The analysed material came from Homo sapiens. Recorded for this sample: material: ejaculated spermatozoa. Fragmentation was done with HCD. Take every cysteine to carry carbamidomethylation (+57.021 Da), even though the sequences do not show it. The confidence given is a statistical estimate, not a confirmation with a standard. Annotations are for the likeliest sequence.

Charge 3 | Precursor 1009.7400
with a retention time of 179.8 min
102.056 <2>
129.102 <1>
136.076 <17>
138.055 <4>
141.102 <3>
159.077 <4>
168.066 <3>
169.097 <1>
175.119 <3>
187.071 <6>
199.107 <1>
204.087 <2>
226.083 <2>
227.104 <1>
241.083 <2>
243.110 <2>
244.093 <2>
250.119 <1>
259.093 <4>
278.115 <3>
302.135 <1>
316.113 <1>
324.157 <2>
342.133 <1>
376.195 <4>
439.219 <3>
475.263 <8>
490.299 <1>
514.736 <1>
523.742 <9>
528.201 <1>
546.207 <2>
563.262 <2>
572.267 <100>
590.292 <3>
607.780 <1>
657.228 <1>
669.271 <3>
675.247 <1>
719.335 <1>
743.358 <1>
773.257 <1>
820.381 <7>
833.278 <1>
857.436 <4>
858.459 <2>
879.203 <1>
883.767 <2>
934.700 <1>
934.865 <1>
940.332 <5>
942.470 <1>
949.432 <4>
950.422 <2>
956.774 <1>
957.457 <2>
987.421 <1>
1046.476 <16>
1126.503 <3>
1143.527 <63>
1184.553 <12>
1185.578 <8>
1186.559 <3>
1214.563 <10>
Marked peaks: {"175.119": "y1 +R", "376.195": "y3 +SN", "475.263": "y4 +V", "590.292": "y5 +D", "719.335": "y6 +E", "820.381": "y7 +T", "1046.476": "y9 +PE", "523.742": "y9^2+", "1143.527": "y10 +P", "572.267": "y10^2+", "1214.563": "y11 +A", "607.780": "y11^2+", "187.071": "b2 +GE", "316.113": "b3 +E", "546.207": "b5 +ET", "675.247": "b6 +E", "514.736": "y9-18^2+", "1126.503": "y10-17", "563.262": "y10-18^2+", "159.077": "a2", "141.102": "int AP-28", "169.097": "int AP", "199.107": "int PE-28", "226.083": "int EN-18", "227.104": "int PE", "241.083": "int EE-18", "244.093": "int EN", "250.119": "int NY-28", "259.093": "int EE", "278.115": "int NY", "302.135": "int ETA", "324.157": "int PPE", "669.271": "int PPETED", "102.056": "imm E", "136.076": "imm Y"}
Candidate: GEEETEN[Deamidated]NDSETAENYAPPETEDVSNR
Chance of being right: 0.40
Next best: GEEETENN[Deamidated]DSETAENYAPPETEDVSNR, 0.30; GEEETENNDSETAEN[Deamidated]YAPPETEDVSNR, 0.30
The site of the modification is ambiguous.
From protein: Sperm acrosome membrane-associated protein 1 (SPACA1, Q9HBV2)
Location: 47-73
Measured neutral mass: 3026.198 Da